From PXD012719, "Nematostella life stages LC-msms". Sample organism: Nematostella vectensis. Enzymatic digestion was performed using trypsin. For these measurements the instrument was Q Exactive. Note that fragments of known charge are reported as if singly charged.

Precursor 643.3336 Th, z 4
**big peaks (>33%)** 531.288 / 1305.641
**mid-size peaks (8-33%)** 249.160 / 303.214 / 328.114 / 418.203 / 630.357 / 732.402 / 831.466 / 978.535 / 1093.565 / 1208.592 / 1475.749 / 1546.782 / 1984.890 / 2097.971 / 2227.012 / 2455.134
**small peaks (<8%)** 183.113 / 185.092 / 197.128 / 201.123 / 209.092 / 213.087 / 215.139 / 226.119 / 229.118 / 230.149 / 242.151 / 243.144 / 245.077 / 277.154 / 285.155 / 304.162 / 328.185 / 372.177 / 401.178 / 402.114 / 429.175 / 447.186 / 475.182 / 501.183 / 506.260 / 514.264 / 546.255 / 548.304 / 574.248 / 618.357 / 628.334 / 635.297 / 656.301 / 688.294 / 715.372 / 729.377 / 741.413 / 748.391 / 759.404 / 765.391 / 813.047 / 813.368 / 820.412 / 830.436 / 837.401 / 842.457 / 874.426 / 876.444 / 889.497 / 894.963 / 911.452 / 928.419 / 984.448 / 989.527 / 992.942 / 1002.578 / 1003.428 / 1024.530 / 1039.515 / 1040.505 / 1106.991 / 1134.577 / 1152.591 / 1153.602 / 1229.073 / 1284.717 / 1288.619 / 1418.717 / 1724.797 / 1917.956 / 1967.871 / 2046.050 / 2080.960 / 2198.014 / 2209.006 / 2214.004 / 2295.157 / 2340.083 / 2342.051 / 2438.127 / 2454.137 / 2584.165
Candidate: LYFTKEELAGLPDDFVNSLDKR 0.99
Chemical formula: C117H180N28O37
Theoretical neutral mass: 2569.3064 Da
Precursor mass error: -0.4 ppm
Explained intensity: 55%
From protein: Peptidase M3A/M3B catalytic domain-containing protein (NEMVEDRAFT_v1g178888, A7RJZ8)
Observed mass: 2569.305 Da
Order not shown by the fragments: L1-Y2, F3-T4, S18-D20, K21-R22
Matched peaks: 183.11: internal SL-H2O | 185.09: internal PD-CO | 201.12: internal SL | 213.09: internal PD | 229.12: internal LD | 230.15: internal TK | 242.15: internal LAG | 249.16: a2 | 277.15: b2 | 303.21: y2 | 328.11: internal PDD | 372.18: internal EEL | 475.18: internal PDDF | 506.26: internal FTKE | 574.25: internal PDDFV | 618.36: y5 | 688.29: internal PDDFVN | 715.37: y6-NH3 | 729.38: y13-H2O(2+) | 732.40: y6 | 765.39: y20(3+) | 830.44: y15(2+) | 831.47: y7 | 894.96: y16(2+) | 911.45: b7 | 978.54: y8 | 1024.53: b8 | 1093.57: y9 | 1152.59: b10 | 1153.60: b10 13C | 1208.59: y10 | 1288.62: y11-NH3 | 1305.64: y11 | 1418.72: y12 | 1475.75: y13 | 1546.78: y14 | 1917.96: y17 | 2046.05: y18